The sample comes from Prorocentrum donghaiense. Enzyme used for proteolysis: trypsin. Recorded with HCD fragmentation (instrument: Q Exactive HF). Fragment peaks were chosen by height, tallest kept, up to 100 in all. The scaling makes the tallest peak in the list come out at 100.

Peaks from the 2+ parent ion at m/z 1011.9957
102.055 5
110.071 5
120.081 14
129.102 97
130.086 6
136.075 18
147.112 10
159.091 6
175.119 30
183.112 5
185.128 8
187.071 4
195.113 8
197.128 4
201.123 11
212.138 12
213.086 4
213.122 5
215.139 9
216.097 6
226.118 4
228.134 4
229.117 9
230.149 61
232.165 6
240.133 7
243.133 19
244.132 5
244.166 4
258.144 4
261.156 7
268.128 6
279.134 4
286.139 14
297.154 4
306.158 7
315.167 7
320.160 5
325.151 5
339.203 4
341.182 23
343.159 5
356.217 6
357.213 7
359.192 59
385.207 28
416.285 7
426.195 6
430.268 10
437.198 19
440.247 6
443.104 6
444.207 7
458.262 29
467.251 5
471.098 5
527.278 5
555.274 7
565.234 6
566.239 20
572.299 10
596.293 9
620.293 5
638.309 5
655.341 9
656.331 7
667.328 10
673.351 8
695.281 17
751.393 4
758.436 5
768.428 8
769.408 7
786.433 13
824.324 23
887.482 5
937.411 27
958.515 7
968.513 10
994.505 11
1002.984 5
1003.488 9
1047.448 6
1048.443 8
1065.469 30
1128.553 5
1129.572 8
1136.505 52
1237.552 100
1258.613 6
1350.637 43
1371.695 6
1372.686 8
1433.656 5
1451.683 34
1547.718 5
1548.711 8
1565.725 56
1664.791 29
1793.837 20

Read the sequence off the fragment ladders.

Precursor record: m/z 1011.9957 | charge 2+ | neutral mass 2021.977 Da.

y series, C-terminal residue first, counted from water plus a proton (19.018):
y1 175.119: +156.101 = R
y2 306.158: +131.039 = M
y3 437.198: +131.040 = M
y4 566.239: +129.041 = E
y5 695.281: +129.042 = E
y6 824.324: +129.043 = E
y7 937.411: +113.087 = L/I
y8 1065.469: +128.058 = Q
y9 1136.505: +71.036 = A
y10 1237.552: +101.047 = T
y11 1350.637: +113.085 = L/I
y12 1451.683: +101.046 = T
y13 1565.725: +114.042 = N
y14 1664.791: +99.066 = V
y15 1793.837: +129.046 = E
Remainder from the last y ion to MH+: 229.15 = perhaps K + T (order unknown)

Series: b; read from: N-terminus; start: a proton (1.007):
b2 230.149: +229.142 = perhaps K + T (order unknown)
b3 359.192: +129.043 = E
b4 458.262: +99.070 = V
b5 572.299: +114.037 = N
b6 673.351: +101.052 = T
b7 786.433: +113.082 = L/I
b8 887.482: +101.049 = T
b9 958.515: +71.033 = A

Combined: <229.142>EVNTLTAQLEEEMMR. These steps give only the mass of each gap. L = Leu or Ile.

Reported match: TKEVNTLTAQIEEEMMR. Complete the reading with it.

TK accounts for the 229.142 gap (calc. 229.143).
The peptide's calculated mass is 2021.976 Da.

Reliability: near certain
Annotated peaks:
immonium E 102.055
y1 175.119
TL-H2O internal 197.128
EV-CO internal 201.123
b2-H2O 212.138
b2-NH3 213.122
TL internal 215.139
NT internal 216.097
EV internal 229.117
b2 230.149
KE-H2O internal 240.133
IE internal 243.133
KE internal 258.144
VNT-H2O internal 297.154
y2 306.158
VNT internal 315.167
EVN-H2O internal 325.151
KEV-H2O internal 339.203
b3-H2O 341.182
EVN internal 343.159
KEV internal 357.213
b3 359.192
a4 430.268
y3 437.198
b4-H2O 440.247
EVNT internal 444.207
b4 458.262
b5-NH3 555.274
y4 566.239
b5 572.299
b6-H2O 655.341
b6 673.351
y5 695.281
a7 758.436
b7-H2O 768.428
b7-NH3 769.408
b7 786.433
y6 824.324
b8 887.482
y7 937.411
b9 958.515
parent-H2O++ 1002.984
parent-NH3++ 1003.488
y8-H2O 1047.448
y8-NH3 1048.443
y8 1065.469
y9 1136.505
y10 1237.552
y11 1350.637
y12 1451.683
y13-H2O 1547.718
y13-NH3 1548.711
y13 1565.725
y14 1664.791
y15 1793.837